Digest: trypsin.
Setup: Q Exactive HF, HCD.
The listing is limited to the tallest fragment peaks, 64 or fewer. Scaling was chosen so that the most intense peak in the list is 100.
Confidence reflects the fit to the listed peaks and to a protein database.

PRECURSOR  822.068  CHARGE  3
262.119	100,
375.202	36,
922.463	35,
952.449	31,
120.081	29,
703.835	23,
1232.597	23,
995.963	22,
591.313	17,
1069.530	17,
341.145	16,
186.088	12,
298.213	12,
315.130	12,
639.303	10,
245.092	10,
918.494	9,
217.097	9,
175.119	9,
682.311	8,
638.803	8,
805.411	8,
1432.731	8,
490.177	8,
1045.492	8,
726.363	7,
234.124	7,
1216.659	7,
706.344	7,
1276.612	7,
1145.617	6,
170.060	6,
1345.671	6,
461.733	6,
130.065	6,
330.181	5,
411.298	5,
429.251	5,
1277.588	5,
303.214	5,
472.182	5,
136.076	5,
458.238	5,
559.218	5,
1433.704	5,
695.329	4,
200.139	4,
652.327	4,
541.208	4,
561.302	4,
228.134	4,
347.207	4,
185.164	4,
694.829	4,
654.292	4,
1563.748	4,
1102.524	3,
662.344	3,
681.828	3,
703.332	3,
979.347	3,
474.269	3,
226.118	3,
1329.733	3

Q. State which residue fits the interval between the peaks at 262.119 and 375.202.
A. The residue matching the gap of 113.083 is leucine or isoleucine (L/I), residue mass 113.084.

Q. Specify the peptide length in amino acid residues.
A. It contains 21 residues.

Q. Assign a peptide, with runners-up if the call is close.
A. FNIVSPGADMSIYFPYTEEKR
Certainty: very high
Next best: none

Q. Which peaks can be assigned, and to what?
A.
120.08 imm(F)
136.08 imm(Y)
175.12 y1
200.14 int. NI-CO
226.12 int. PGA
228.13 int. NI
234.12 a2
245.09 b2-NH3
262.12 b2
303.21 y2
341.15 int. PGAD
347.21 a3
375.20 b3
461.73 y7++
472.18 int. PGADM
474.27 b4
559.22 int. PGADMS
561.30 b5
662.34 y5
922.46 y7
952.45 y16++
995.96 y17++
1045.49 y18++
1069.53 y8
1232.60 b12
1345.67 y10
1563.75 y12

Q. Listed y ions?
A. y1, y2, y5, y7, y8, y10, y12, y16, y17 and y18.

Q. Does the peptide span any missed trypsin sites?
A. 1 left uncut: after K20.